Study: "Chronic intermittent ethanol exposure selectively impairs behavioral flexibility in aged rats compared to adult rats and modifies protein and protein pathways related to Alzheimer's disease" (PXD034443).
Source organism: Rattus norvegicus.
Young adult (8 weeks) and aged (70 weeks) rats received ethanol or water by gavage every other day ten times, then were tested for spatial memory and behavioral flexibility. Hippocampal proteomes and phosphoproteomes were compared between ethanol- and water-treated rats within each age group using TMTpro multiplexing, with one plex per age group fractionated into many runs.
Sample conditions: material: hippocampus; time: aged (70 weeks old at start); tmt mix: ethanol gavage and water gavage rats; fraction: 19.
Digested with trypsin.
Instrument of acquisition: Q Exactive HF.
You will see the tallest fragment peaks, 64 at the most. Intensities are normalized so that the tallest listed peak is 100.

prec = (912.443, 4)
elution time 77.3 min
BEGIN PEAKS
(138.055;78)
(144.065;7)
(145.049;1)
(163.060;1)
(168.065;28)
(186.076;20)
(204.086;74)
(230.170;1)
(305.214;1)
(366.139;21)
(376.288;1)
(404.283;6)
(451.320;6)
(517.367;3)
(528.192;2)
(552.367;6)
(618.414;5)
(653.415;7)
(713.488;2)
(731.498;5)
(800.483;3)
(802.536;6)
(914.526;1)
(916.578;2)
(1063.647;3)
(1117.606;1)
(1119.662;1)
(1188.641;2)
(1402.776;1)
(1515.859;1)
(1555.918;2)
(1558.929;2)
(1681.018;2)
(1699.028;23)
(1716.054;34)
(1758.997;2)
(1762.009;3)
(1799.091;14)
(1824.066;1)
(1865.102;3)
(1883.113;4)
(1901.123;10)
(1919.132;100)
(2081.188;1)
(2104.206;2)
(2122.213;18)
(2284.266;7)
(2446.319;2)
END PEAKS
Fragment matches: 1919.132 [Y1], 138.055 [HexNAc fragment], 204.086 [HexNAc], 1716.054 [Y0], 168.065 [HexNAc-2H2O], 366.139 [HexHexNAc], 186.076 [HexNAc-H2O], 2122.213 [Y2], 144.065 [HexNAc fragment], 2284.266 [Y3], 653.415 [y3], 552.367 [y2], 802.536 [b5], 404.283 [b1], 451.320 [y1], 731.498 [b4], 618.414 [b3], 1063.647 [b7], 517.367 [b2], 800.483 [y4], 916.578 [b6], 2446.319 [Y4], 528.192 [Hex2HexNAc], 713.488 [b4-H2O], 305.214 [intact tag], 914.526 [y5], 376.288 [a1]
Suggested sequence: [TMTpro]-VLTLANFTTK[TMTpro], glycosylated (about 1931 Da of glycan, composition uncertain)
Confidence in the match: fairly high, 90%